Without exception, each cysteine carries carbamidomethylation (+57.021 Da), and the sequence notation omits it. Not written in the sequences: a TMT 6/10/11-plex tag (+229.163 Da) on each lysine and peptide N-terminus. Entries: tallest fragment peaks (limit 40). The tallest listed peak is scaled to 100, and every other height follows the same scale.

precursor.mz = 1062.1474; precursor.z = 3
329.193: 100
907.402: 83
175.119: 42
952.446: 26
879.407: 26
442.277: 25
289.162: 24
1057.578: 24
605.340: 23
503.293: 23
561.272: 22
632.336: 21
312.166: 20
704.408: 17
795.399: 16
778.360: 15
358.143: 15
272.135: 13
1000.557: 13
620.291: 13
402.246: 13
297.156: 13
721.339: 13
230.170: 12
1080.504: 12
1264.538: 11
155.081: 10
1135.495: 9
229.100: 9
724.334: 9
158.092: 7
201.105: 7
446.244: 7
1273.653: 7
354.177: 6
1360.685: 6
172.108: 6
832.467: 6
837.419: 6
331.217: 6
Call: TCETGEPMEAESGDTSSEGPAQVYLPGR
Confidence: 0.99
Mods: only the fixed ones | Matched intensity: 77% | Cleavages seen: 17 of 27 | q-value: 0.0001 | Protein match: Glutamate-rich WD repeat-containing protein 1 (GRWD1, Q9BQ67) | Residues: 10-37 | Species: Homo sapiens
Fragment matches:
int GP: 155.081
y1-NH3: 158.092
y1: 175.119
int PM-CO: 201.105
int PM: 229.100
cleaved tag: 230.170
int PAQ: 297.156
y3-NH3: 312.166
y3: 329.193
b1: 331.217
int GPAQ: 354.177
int EPM: 358.143
y4: 442.277
y5: 605.340
b3: 620.291
y6: 704.408
b4: 721.339
b5: 778.360
y7: 832.467
a6: 879.407
b6: 907.402
y19-NH3++: 952.446
y9: 1000.557
y10: 1057.578
b8: 1135.495
b9: 1264.538
y12: 1273.653
y13: 1360.685

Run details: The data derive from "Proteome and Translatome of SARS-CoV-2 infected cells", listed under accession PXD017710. Species: Homo sapiens. Conditions of this sample: run type: fraction series; material: cells; fraction: 1. The digest was prepared with trypsin. Data were collected with HCD fragmentation on Q Exactive HF.